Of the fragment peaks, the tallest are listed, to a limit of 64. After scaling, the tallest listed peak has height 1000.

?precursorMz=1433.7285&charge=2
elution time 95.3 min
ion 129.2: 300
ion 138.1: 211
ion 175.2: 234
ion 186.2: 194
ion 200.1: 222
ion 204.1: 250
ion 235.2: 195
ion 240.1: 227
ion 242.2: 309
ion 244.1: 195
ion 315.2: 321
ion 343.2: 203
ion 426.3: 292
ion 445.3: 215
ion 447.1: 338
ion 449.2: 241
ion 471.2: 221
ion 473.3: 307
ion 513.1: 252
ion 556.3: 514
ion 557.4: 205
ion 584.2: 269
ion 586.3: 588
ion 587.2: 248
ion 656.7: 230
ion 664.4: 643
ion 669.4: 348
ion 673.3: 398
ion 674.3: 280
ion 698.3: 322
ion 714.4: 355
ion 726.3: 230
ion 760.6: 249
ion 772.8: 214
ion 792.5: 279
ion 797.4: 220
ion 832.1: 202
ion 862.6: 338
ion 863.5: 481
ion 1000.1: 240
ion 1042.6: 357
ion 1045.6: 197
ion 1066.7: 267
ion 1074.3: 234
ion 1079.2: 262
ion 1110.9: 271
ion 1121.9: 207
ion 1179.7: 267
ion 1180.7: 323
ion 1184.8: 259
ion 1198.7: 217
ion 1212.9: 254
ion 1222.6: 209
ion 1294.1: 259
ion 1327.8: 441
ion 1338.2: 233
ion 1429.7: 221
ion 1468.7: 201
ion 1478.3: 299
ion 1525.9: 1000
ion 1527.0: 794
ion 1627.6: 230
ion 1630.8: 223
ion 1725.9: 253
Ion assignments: 204.1 [y2 +GK]; 449.2 [y5 +SGT]; 664.4 [y7 +SQ]; 792.5 [y8 +Q]; 863.5 [y9 +A]; 1525.9 [y15]; 1725.9 [y17 +AE]; 242.2 [b2 +IQ]; 556.3 [b5 +ENA]; 669.4 [b6 +L]; 129.2 [y1-H2O]; 186.2 [y2-H2O]; 343.2 [a3]; 557.4 [b5 13C]; 1527.0 [y15 13C]
What it could be:
* IQENALPMMLAEPPQNLIAQSQSGTGK (0.90)
Modified residues: none
Chemical formula: C122H204N34O41S2
Theoretical neutral mass: 2865.4365 Da
Cleavages seen: 10 of 26
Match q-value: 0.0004
Precursor neutral mass: 2865.442 Da
Residues the ladder does not order: I1-Q2, E3-A5, P7-L10, A11-E12, P13-I18, S21-Q22, S23-T25, G26-K27

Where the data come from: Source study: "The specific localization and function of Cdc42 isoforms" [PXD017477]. The sample originates from Homo sapiens. Sample conditions: strain: HEK; material: cell lysate; extract: GFP-Trap immunoprecipitation, on-bead trypsin/LysC digest; time: 2 days after transfection. Protein digestion was performed with trypsin. MS2 spectra: HCD, acquired on Orbitrap Fusion. Fragment m/z values are accurate only to about 0.5.